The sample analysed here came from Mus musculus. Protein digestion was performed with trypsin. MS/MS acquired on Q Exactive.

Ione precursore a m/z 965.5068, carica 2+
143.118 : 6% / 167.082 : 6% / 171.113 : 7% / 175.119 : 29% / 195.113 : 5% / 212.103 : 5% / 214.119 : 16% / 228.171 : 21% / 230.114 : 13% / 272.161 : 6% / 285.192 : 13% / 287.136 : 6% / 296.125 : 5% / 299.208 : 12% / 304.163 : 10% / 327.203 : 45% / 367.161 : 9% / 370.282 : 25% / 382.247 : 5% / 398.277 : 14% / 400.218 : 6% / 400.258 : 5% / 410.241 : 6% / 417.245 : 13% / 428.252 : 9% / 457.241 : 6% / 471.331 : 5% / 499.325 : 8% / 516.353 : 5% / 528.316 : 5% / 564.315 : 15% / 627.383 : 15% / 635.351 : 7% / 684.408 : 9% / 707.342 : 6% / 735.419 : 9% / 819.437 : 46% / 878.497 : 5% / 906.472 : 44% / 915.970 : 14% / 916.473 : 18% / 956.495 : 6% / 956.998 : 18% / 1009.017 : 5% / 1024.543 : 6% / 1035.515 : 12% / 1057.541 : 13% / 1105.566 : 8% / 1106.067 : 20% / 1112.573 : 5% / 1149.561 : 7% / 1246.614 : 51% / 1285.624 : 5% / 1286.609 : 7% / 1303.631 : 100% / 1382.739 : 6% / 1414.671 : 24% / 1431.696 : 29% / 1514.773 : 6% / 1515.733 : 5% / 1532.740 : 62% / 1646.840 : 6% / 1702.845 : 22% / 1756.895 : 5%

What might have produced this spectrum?
* VKGITQGPNESPSAFLER [99%]

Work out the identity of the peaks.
{"int. GI-28": 143.118, "int. GI": 171.113, "y1": 175.119, "int. PN": 212.103, "b2": 228.171, "int. TQ": 230.114, "int. GIT": 272.161, "b3": 285.192, "y2-17": 287.136, "int. KGI": 299.208, "y2": 304.163, "a4": 370.282, "b4": 398.277, "y3-17": 400.218, "int. KGIT": 400.258, "y3": 417.245, "a5": 471.331, "b5": 499.325, "y4": 564.315, "b6": 627.383, "y5": 635.351, "b7": 684.408, "y13-18(2+)": 707.342, "y7": 819.437, "y8": 906.472, "y17(2+)": 915.970, "y17(2+) 13C": 916.473, "precursor-18(2+)": 956.495, "precursor-17(2+)": 956.998, "b10": 1024.543, "y9": 1035.515, "y10": 1149.561, "y11": 1246.614, "y12-18": 1285.624, "y12-17": 1286.609, "y12": 1303.631, "y13-17": 1414.671, "y13": 1431.696, "y14": 1532.740, "y16": 1702.845}

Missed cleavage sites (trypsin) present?
n = 1; after K2.

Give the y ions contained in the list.
y1, y2, y3, y4, y5, y7, y8, y9, y10, y11, y12, y13, y14, y16 and y17.